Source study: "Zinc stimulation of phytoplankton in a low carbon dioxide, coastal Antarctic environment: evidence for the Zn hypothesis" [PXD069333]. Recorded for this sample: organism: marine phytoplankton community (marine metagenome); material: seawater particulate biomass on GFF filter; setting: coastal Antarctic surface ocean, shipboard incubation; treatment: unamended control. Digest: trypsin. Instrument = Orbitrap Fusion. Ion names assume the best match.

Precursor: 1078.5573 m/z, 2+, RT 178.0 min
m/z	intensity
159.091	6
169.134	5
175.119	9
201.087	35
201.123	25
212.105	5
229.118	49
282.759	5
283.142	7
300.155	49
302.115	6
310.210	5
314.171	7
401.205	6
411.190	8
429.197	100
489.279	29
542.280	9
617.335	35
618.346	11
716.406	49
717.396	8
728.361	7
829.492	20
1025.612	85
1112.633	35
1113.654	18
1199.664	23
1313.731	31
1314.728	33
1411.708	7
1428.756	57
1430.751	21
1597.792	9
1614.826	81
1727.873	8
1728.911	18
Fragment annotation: 429.197 = b4; 1025.612 = y10; 1614.826 = y15; 1428.756 = y14; 229.118 = b2; 300.155 = b3; 716.406 = y7; 617.335 = y6; 1112.633 = y11; 201.087 = int(AE); 1314.728 = y13 isotope; 1313.731 = y13; 489.279 = y5; 201.123 = a2; 1199.664 = y12; 829.492 = y8; 542.280 = b5; 1597.792 = y15-NH3; 175.119 = y1; 411.190 = b4-H2O; 1411.708 = y14-NH3; 728.361 = b6; 314.171 = int(LAE); 401.205 = a4; 302.115 = int(WD); 159.091 = immonium W; 310.210 = int(PVI)
Proposed sequence: DLAEIWDNSSPVIVQGGSLR [99%]
Mods: none
Formula: C94H150N26O32
Intensity explained: 89%
Bond coverage: 14 of 19
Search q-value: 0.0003